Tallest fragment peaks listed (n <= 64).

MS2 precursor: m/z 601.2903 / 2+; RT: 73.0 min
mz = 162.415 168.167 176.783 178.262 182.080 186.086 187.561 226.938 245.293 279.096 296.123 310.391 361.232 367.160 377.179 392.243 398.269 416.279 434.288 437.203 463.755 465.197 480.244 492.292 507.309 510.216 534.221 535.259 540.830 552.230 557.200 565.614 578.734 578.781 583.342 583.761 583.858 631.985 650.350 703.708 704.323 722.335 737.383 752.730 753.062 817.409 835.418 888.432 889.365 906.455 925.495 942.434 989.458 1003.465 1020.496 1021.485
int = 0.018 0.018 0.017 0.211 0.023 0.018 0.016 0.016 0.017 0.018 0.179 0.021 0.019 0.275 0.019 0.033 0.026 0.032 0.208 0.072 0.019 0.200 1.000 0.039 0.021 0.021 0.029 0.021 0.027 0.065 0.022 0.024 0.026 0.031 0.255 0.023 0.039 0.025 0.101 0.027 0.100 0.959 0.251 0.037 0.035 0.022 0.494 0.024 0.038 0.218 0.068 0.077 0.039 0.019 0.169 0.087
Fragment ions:
y1 182.080
int(AN) 186.086
y2-NH3 279.096
y2 296.123
y3 367.160
a4 437.203
b4 465.197
y4 480.244
b5-H2O 534.221
b5 552.230
y6 650.350
b7-H2O 704.323
b7 722.335
y7 737.383
b8-H2O 817.409
b8 835.418
b9 906.455
b10-NH3 1003.465
b10 1020.496
y10-NH3 1021.485
Best match: YSDVSGLLANY - 99%
PTMs: none; Formula: C54H80N12O19; Mass error: -0.2 ppm; Intensity explained: 73%; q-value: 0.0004; Source protein: INO80 complex subunit C (INO80C, Q6PI98); Observed mass: 1200.566 Da

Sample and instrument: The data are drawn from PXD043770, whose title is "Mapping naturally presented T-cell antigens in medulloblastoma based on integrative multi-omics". Organism of origin: Homo sapiens. Sample conditions: material: brain tumor tissue; clinical group: medulloblastoma; extract: HLA class I immunoprecipitation (W6/32). The peptides were not produced by a protease digestion step. The fragmentation method was CID, and the measurements were made on Orbitrap Fusion Lumos.